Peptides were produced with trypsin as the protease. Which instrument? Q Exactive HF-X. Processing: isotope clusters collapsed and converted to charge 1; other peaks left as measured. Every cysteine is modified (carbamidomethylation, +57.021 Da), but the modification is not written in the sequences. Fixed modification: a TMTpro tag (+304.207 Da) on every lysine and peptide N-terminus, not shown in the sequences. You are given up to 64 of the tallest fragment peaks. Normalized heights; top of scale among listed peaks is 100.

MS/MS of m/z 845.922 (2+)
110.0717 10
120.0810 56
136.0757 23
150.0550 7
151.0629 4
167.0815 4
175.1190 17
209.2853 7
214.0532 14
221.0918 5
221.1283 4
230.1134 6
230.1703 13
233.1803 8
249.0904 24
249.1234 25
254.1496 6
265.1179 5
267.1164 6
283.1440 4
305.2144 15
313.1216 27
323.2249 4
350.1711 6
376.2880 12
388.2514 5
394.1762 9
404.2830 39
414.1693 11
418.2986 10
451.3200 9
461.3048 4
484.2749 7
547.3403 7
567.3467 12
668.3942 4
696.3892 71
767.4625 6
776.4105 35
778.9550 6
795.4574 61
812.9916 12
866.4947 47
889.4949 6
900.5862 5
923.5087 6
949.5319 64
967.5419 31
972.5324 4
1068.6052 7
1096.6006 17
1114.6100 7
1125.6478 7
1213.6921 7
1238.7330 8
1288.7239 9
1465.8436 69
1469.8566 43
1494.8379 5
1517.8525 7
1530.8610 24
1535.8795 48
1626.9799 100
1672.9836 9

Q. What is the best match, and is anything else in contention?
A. VYEVATFYTM[Oxidation]F [99%]

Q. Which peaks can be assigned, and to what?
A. immonium F 120.0810, immonium Y 136.0757, int TM[Oxidation] 249.0904, y2-CH4SO 249.1234, int YT 265.1179, intact tag 305.2144, y2 313.1216, y3-CH4SO 350.1711, a1 376.2880, b1 404.2830, y3 414.1693, b2 567.3467, a3 668.3942, b3 696.3892, a4 767.4625, b4 795.4574, b5 866.4947, b6-H2O 949.5319, b6 967.5419, b7-H2O 1096.6006, b7 1114.6100

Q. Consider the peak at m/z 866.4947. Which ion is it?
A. m/z 866.4947 is assigned as b5, that is, the first 5 residues (VYEVA), charge 1+.

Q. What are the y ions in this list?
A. y2 and y3.

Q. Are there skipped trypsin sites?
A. No, none.